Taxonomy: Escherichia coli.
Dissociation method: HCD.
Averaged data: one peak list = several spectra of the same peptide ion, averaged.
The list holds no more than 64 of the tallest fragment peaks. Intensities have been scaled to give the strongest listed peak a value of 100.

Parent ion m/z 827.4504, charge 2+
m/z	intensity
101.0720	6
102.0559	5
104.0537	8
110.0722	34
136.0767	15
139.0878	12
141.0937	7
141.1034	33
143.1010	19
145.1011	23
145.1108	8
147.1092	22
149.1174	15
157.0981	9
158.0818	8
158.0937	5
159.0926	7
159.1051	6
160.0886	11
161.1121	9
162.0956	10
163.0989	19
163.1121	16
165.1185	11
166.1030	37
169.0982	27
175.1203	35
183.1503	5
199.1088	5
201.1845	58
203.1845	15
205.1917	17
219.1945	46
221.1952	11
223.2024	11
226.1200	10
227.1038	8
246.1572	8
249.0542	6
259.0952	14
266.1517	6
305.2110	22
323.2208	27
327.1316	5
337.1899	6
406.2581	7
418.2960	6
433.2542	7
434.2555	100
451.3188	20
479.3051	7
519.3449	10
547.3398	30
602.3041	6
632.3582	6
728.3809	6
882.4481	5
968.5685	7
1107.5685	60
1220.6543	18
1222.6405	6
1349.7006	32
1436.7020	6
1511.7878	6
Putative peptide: [iTRAQ8plex]-EIPQSYAMAIAR
Certainty: 0.99
PTMs: an iTRAQ 8-plex tag on the N-terminus; Chemical formula: C66[13C]7H120N19[15N]O21S; Theoretical neutral mass: 1652.8863 Da; Matched intensity: 33%; From protein: Soluble lytic murein transglycosylase (slt, P0AGC3); Protein positions: 492-503; Species: Escherichia coli; Residues whose order the peaks leave open: P3-Q4, S5-Y6, A7-I10
Peak labels: 101.07 (immonium Q); 102.06 (immonium E); 104.05 (immonium M); 136.08 (immonium Y); 158.09 (y1-NH3); 175.12 (y1); 246.16 (y2); 305.21 (intact tag); 406.26 (a1); 434.26 (b1); 519.34 (a2); 547.34 (b2); 632.36 (y6); 882.45 (y8); 1107.57 (y10); 1220.65 (y11)